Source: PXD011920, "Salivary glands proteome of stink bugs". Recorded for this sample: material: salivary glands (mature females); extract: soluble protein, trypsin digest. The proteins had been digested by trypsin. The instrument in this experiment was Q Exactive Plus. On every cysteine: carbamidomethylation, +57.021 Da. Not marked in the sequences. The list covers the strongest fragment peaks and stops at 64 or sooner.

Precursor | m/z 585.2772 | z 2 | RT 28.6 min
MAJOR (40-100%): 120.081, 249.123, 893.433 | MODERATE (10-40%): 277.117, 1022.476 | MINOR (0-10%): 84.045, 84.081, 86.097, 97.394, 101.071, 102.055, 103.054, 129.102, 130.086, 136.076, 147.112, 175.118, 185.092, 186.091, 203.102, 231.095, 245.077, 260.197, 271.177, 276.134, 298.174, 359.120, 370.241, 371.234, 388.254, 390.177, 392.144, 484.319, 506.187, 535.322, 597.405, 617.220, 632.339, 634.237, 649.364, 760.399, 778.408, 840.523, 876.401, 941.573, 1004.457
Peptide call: FEDENFQLK (confidence 0.99)
Mods: none
Chemical formula: C53H76N12O18
Monoisotopic mass: 1168.5401 Da
Precursor mass error: -0.2 ppm
Intensity explained: 86%
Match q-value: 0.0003
Stretches of unproven order: none
Interpreted peaks: y1 (147.112); y2 (260.197); y3 (388.254); y4 (535.322); y5 (649.364); y6 (778.408); y7 (893.433); y8 (1022.476); b2 (277.117); b3 (392.144); y1-H2O (129.102); y1-NH3 (130.086); y3-H2O (370.241); y5-NH3 (632.339); y6-H2O (760.399); y7-NH3 (876.401); y8-H2O (1004.457); b5-H2O (617.220); a2 (249.123); int(ED) (245.077); int(FQ) (276.134); int(DEN) (359.120); int(NFQ) (390.177); int(DENF) (506.187); Imm-E-H2O (84.045); Imm-K-NH3 (84.081); Imm-L/I (86.097); Imm-Q (101.071); Imm-E (102.055); Imm-F (120.081)